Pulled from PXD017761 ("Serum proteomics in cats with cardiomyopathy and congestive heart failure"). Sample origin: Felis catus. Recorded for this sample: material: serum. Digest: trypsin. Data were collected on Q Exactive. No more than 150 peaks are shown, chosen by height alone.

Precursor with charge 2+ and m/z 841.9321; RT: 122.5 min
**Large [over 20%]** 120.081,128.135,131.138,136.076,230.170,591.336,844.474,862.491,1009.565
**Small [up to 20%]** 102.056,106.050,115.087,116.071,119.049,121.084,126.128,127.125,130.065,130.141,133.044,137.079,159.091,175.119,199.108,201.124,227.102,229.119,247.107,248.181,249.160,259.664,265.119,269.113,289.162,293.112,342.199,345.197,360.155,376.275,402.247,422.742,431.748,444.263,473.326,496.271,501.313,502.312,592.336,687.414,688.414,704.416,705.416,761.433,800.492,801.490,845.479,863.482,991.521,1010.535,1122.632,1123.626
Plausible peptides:
  (tmt)-DVFLGTFLYEYS, confident, 99%
Modified residues: a TMT 6/10/11-plex tag on the N-terminus; Chemical formula: C79[13C]4H116N13[15N]O23; Theoretical neutral mass: 1681.8442 Da; Protein match: Albumin (ALB, P49064); Location: 348-359; Organism: Felis catus; Peptide ends: one end was not made by the enzyme; Residues whose order the peaks leave open: Y9-E10
Interpreted peaks:
y1: 106.05
y2: 269.11
b1: 345.20
b2: 444.26
b3: 591.34
b4: 704.42
b5: 761.43
b6: 862.49
b7: 1009.57
b8: 1122.63
b6-H2O: 844.47
int(YE-CO): 265.12
int(YE): 293.11
immonium E: 102.06
immonium F: 120.08
immonium Y: 136.08
whole tag: 230.17
reporter: 126.13
reporter: 127.13
reporter: 128.14
reporter: 130.14
reporter: 131.14
immonium F isotope: 121.08
immonium Y isotope: 137.08
b3 isotope: 592.34
b4 isotope: 705.42
b6-H2O isotope: 845.48
b8 isotope: 1123.63